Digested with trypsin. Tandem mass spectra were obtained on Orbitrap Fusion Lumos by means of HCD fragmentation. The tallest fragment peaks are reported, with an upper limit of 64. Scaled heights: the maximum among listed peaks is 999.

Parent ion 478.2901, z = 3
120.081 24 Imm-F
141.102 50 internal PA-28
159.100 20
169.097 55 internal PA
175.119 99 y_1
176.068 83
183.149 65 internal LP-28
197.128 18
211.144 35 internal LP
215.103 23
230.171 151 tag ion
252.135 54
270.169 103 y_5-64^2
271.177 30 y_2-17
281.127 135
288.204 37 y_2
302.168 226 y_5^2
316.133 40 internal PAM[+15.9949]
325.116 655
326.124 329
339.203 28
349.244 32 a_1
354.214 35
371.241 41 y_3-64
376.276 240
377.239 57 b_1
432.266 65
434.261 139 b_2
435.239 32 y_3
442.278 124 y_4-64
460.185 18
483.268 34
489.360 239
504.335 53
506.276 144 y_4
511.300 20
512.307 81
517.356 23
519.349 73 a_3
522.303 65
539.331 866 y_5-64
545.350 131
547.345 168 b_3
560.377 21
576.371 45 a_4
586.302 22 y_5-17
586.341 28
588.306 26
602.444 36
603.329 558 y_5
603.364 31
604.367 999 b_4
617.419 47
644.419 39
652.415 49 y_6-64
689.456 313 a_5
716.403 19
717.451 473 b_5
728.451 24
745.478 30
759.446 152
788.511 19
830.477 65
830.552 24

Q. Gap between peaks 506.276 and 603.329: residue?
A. Observed 97.053, residue mass 97.053, matched to proline (P).

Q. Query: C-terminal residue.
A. Arginine (R)

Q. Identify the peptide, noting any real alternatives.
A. [+229.1629]-FGLGLLPAM[+15.9949]IR - confident
Apparently also in the isolation window: [+229.1629]-TTLVDALLK[+229.1629], charge 3, m/z 477.98; its peaks: y_1 376.276, b_2 432.266, y_2 489.360, b_3 545.350, y_3 602.444, b_4 644.419, b_5 759.446, y_5 788.511, b_6 830.477